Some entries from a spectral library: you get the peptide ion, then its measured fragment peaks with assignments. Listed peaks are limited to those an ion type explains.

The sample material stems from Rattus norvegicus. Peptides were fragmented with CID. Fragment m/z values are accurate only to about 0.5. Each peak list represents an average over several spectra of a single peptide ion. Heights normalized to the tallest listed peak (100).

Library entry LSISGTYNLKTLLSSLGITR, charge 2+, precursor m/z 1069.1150
446.40	20	y4
559.40	12	y5 or b6
646.40	32	y6
647.50	8	y6 isotope
704.40	7	b7-H2O
715.50	7	y7-H2O
733.40	99	y7
734.50	24	y7 isotope
818.40	21	b8-H2O
846.50	85	y8
847.50	26	y8 isotope
869.20	20	y16++
912.80	55	y17++
931.40	14	b9-H2O
949.50	13	b9
959.60	69	y9
960.60	33	y9 isotope
969.30	31	y18++
1012.80	16	y19++
1042.60	36	y10-H2O
1043.50	18	y10-H2O isotope
1160.60	6	b11-H2O
1170.70	6	y11-H2O
1178.60	14	b11
1179.70	7	b11 isotope
1188.70	100	y11
1189.70	46	y11 isotope
1273.60	13	b12-H2O
1291.60	20	b12
1292.70	10	b12 isotope
1301.70	40	y12
1302.80	22	y12 isotope
1386.70	7	b13-H2O
1398.80	14	y13-NH3
1399.80	8	y13-NH3 isotope
1404.70	23	b13
1405.70	12	b13 isotope
1415.80	55	y13
1416.80	34	y13 isotope
1491.70	8	b14
1578.80	34	y14 or b15
1679.90	7	y15
1691.80	7	b16
1736.90	12	y16
1737.90	9	y16 isotope
1823.90	8	y17
1825.00	7	y17 isotope
Estimated confidence: secure

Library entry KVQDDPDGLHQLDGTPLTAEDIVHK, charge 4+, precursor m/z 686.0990
457.00	12	y8++
471.30	11	b4
496.40	7	y4
562.00	32	y10++
586.30	32	b5
587.30	6	b5 isotope
592.20	13	y16+++
611.40	14	y5
617.50	14	b11++
641.10	9	y12++
644.60	12	b18+++
649.00	84	y18+++
668.30	25	b19+++
674.10	21	b12++
719.70	54	y20+++
731.60	11	b13++
740.40	25	y6
741.40	7	y6 isotope
755.10	10	y14++
757.90	20	y21+++
760.10	7	b14++
798.30	36	b7
799.40	12	b7 isotope
801.60	73	b15-H2O++
810.60	100	b15++
819.20	6	y15++
838.90	9	y23+++
872.10	25	y24+++
912.40	37	y8
913.50	14	y8 isotope
915.70	33	b17++
957.20	13	b18-H2O++
966.20	9	b18++
968.40	7	b9
1122.50	9	y10
1123.70	13	b21++
1229.80	6	b23++
Estimated confidence: secure

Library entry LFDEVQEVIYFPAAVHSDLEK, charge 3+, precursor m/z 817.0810
505.20	5	b4
534.00	12	y10++
586.30	5	b5-H2O
604.30	6	b5
607.60	17	y11++
728.40	5	y6
745.70	31	y13++
779.60	8	y20+++
795.10	27	y14++
859.60	20	y15++
923.70	61	y16++
973.20	33	y17++
1037.80	16	y18++
1066.50	18	y10
1067.50	12	y10 isotope
1095.20	100	y19++
1159.60	13	y20-H2O++
Estimated confidence: secure

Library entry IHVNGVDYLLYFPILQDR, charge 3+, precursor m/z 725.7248
290.20	6	y2
371.40	26	y6++
418.30	18	y3
444.80	28	y7++
497.40	6	b9-H2O++
506.40	13	b9++
526.50	14	y8++
531.30	18	y4
563.00	36	b10++
583.10	9	y9++
644.50	74	y5 or b11++
741.40	100	y6
742.50	38	y6 isotope
766.30	6	b13++
888.50	85	y7
889.50	34	y7 isotope
898.40	11	b8
934.60	6	b16-H2O++
943.40	20	b16++
1000.90	6	b17++
1011.40	23	b9
1012.50	10	b9 isotope
1051.60	47	y8
1052.50	22	y8 isotope
1124.50	17	b10
1125.60	11	b10 isotope
1164.50	10	y9
1165.60	7	y9 isotope
1287.60	13	b11
1288.60	9	b11 isotope
1434.60	9	b12
1435.70	6	b12 isotope
Estimated confidence: secure